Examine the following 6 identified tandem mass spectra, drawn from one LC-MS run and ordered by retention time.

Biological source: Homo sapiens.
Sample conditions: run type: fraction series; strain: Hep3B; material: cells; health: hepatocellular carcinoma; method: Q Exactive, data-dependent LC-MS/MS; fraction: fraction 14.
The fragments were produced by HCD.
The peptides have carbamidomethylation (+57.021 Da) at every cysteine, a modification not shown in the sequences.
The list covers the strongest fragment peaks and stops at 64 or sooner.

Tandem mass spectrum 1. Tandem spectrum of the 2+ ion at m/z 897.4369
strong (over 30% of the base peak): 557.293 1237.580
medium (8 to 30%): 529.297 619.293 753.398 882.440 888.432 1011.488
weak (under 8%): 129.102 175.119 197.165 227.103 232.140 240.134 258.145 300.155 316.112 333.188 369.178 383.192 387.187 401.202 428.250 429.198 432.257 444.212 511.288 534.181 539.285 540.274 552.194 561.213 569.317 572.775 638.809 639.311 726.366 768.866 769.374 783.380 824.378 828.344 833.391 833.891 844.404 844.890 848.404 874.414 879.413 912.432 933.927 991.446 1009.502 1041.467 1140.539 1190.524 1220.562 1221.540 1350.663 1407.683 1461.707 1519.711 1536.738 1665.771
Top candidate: KEEGLPEEEPSHVTGR (99%)
What each peak is: y1 at 175.119; internal-PE at 227.103; y2 at 232.140; b2-18 at 240.134; b2 at 258.145; internal-EGL at 300.155; internal-EEG at 316.112; y3 at 333.188; b3-18 at 369.178; b3 at 387.187; internal-EEGL at 429.198; y4 at 432.257; b4 at 444.212; a5 at 529.297; b5-18 at 539.285; b5-17 at 540.274; b5 at 557.293; y5 at 569.317; y11^2 at 619.293; y6-17 at 639.311; y7 at 753.398; y14^2 at 768.866; y14^2 13C at 769.374; b7 at 783.380; y15-18^2 at 824.378; y15^2 at 833.391; y15^2 13C at 833.891; y8 at 882.440; parent-18^2 at 888.432; b8 at 912.432; y9 at 1011.488; b9 at 1041.467; y10 at 1140.539; y11-17 at 1220.562; y11 at 1237.580; y12 at 1350.663; y13 at 1407.683; y14-17 at 1519.711; y14 at 1536.738; y15 at 1665.771

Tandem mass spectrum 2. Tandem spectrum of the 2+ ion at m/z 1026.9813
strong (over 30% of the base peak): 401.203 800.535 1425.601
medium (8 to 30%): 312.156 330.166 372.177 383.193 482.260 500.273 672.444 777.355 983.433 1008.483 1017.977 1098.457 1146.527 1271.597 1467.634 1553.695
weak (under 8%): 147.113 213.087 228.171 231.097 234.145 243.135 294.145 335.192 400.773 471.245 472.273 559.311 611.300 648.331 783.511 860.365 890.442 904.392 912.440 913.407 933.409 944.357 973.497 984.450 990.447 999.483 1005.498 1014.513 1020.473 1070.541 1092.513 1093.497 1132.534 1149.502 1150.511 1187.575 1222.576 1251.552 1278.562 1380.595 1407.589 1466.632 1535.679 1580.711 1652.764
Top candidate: ETVAVKPTEN[Deamidated]NEEEFTSK (99%)
What each peak is: y1 at 147.113; b2-18 at 213.087; internal-VK at 228.171; b2 at 231.097; y2 at 234.145; b3-18 at 312.156; b3 at 330.166; y3 at 335.192; b4-18 at 383.193; b4 at 401.203; a5 at 472.273; y4 at 482.260; b5 at 500.273; y5 at 611.300; y13^2 at 777.355; y8 at 983.433; parent-18^2 at 1017.977; b10 at 1070.541; y9 at 1098.457; y12-18 at 1407.589; y12 at 1425.601; y13-18 at 1535.679; y13 at 1553.695; y14 at 1652.764

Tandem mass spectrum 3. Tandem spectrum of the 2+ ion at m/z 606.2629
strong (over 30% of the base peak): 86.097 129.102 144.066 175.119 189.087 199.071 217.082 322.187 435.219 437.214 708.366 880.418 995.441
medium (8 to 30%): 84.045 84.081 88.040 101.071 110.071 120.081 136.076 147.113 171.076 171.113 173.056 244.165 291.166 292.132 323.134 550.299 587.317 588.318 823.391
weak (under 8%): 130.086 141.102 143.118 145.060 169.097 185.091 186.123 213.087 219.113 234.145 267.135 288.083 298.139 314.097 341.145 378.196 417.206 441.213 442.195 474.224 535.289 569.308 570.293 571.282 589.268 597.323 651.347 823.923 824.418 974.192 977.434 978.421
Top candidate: DTN[Deamidated]GDGTIDFR (99%)
What each peak is: immonium L/I at 86.097; a1 at 88.040; immonium F at 120.081; internal-N[Deamidated]G-28 at 145.060; internal-N[Deamidated]G at 173.056; y1 at 175.119; a2 at 189.087; b2-18 at 199.071; b2 at 217.082; internal-N[Deamidated]GD at 288.083; b3-18 at 314.097; y2 at 322.187; y3 at 437.214; y4 at 550.299; y5 at 651.347; y6 at 708.366; y7 at 823.391; y8 at 880.418; y9-18 at 977.434; y9-17 at 978.421; y9 at 995.441

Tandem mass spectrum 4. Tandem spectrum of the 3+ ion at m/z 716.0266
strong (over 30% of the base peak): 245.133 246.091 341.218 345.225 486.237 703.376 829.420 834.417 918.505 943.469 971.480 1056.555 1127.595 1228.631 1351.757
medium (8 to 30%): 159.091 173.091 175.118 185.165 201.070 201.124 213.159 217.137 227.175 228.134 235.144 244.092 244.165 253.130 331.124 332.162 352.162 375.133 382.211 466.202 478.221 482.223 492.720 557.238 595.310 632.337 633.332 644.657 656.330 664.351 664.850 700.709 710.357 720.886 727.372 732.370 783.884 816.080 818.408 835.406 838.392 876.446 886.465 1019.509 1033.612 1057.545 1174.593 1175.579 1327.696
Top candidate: MNESLMLVTALNPHIGYDK (99%)
What each peak is: b2 at 246.091; internal-NES at 331.124; internal-SLM at 332.162; b3 at 375.133; y4 at 482.223; b5-18 at 557.238; y5 at 595.310; y12^2 at 664.351; y12^2 13C at 664.850; parent-17^3 at 710.357; y13^2 at 720.886; y6 at 732.370; y7 at 829.420; y16^2 at 886.465; y8 at 943.469; b9 at 1019.509; y9 at 1056.555; y10 at 1127.595; y11 at 1228.631; y12 at 1327.696

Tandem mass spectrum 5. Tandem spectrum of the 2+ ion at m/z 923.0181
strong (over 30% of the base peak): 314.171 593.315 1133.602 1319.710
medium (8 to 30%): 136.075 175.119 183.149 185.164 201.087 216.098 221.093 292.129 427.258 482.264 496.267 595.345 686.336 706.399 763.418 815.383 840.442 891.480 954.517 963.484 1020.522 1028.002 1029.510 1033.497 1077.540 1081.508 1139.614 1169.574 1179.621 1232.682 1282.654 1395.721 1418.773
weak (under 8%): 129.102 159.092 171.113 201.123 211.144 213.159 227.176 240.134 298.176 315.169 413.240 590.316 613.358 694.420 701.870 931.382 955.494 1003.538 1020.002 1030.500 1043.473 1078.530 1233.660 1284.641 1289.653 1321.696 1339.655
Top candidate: AELLVSVLEQGLPPSHR (99%)
What each peak is: internal-GL at 171.113; y1 at 175.119; internal-LP-28 at 183.149; internal-LV-28 at 185.164; b2 at 201.087; internal-LP at 211.144; internal-LV at 213.159; internal-LL at 227.176; b3 at 314.171; b4 at 427.258; y4 at 496.267; y5 at 593.315; b6-18 at 595.345; b6 at 613.358; b7-18 at 694.420; y6 at 706.399; y7 at 763.418; y8 at 891.480; y9 at 1020.522; y10 at 1133.602; y11 at 1232.682; y12 at 1319.710; y13 at 1418.773

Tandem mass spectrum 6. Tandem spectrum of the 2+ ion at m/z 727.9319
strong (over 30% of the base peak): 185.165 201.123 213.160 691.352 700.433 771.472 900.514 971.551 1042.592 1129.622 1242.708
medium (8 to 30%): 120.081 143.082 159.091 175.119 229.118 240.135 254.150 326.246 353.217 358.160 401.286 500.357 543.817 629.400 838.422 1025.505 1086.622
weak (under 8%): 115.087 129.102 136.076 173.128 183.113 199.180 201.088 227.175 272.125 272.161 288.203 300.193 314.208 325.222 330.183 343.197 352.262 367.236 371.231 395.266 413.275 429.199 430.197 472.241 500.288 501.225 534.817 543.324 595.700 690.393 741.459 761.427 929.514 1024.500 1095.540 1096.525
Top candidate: VLLSAAEAAEVILR (99%)
What each peak is: internal-AA-28 at 115.087; internal-AA at 143.082; internal-LS-28 at 173.128; y1 at 175.119; internal-LS-18 at 183.113; a2 at 185.165; internal-LL-28 at 199.180; internal-AE at 201.088; internal-LS at 201.123; b2 at 213.160; internal-LL at 227.175; internal-LSA-18 at 254.150; internal-AAE at 272.125; internal-LSA at 272.161; y2 at 288.203; internal-LLS at 314.208; b3 at 326.246; internal-LSAA at 343.197; b4-18 at 395.266; y3 at 401.286; b4 at 413.275; y4 at 500.357; y5 at 629.400; y6 at 700.433; y7 at 771.472; y8 at 900.514; y9 at 971.551; y10 at 1042.592; y11 at 1129.622; y12 at 1242.708
Looks chimeric with: DLEAWFPGSGAFR, 2+, precursor 726.85. Ions: b2 at 229.118; b3 at 358.160; b4 at 429.199; y7 at 691.352; y8 at 838.422; y9 at 1024.500; y10 at 1095.540